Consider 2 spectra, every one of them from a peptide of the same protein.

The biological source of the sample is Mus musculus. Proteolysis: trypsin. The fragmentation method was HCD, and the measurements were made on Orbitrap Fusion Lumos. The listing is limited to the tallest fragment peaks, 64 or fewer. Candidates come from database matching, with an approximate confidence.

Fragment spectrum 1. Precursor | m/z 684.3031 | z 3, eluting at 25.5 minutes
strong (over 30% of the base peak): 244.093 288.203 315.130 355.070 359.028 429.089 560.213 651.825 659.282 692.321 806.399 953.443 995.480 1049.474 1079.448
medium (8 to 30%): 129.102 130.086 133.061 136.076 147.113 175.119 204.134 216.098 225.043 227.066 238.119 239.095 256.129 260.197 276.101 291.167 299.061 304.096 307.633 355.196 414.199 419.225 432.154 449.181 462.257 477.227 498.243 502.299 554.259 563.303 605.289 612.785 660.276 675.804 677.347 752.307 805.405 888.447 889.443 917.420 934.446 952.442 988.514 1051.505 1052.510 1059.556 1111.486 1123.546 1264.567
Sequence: C(+57.02)E(+14.02)QQVQSQDQENTSDLK, 0.90
Fragment matches: 129.102: y1-H2O, 130.086: y1-NH3, 147.113: y1, 260.197: y2, 276.101: a2, 304.096: b2, 432.154: b3, 462.257: y4, 560.213: b4, 563.303: y5, 659.282: b5, 677.347: y6, 917.420: y8-NH3, 934.446: y8, 1049.474: y9, 1264.567: y11

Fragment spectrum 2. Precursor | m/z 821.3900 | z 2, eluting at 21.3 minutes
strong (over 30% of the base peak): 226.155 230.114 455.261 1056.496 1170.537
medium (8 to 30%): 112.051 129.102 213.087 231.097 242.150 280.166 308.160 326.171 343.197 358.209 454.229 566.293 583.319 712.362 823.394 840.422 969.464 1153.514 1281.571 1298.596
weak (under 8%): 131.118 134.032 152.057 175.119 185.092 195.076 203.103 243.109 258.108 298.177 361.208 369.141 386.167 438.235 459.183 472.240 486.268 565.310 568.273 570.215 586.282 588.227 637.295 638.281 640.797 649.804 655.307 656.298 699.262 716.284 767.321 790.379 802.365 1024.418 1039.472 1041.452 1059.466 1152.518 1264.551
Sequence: ETLQNSEQEQPKPN, 0.99
Fragment matches: 203.103: a2, 213.087: b2-H2O, 226.155: int(PK), 230.114: y2, 231.097: b2, 242.150: int(LQ), 243.109: int(QN), 258.108: int(EQ), 326.171: b3-H2O, 343.197: int(TLQ), 358.209: y3, 386.167: int(QEQ), 438.235: y4-NH3, 454.229: b4-H2O, 455.261: y4, 459.183: int(QNSE), 472.240: b4, 566.293: y5-NH3, 568.273: b5-H2O, 583.319: y5, 586.282: b5, 640.797: y11-H2O²⁺, 649.804: y11²⁺, 655.307: b6-H2O, 712.362: y6, 802.365: b7, 823.394: y7-NH3, 840.422: y7, 969.464: y8, 1039.472: y9-NH3, 1041.452: b9-H2O, 1056.496: y9, 1059.466: b9, 1152.518: y10-H2O, 1153.514: y10-NH3, 1170.537: y10, 1281.571: y11-NH3, 1298.596: y11

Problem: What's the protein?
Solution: Leucine-rich repeat flightless-interacting protein 1 (Lrrfip1, Q3UZ39).

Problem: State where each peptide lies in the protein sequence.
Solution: ETLQNSEQEQPKPN (260-273), CEQQVQSQDQENTSDLK (311-327).

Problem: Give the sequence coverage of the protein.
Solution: They cover 4% of the protein, 31 of its 729 residues.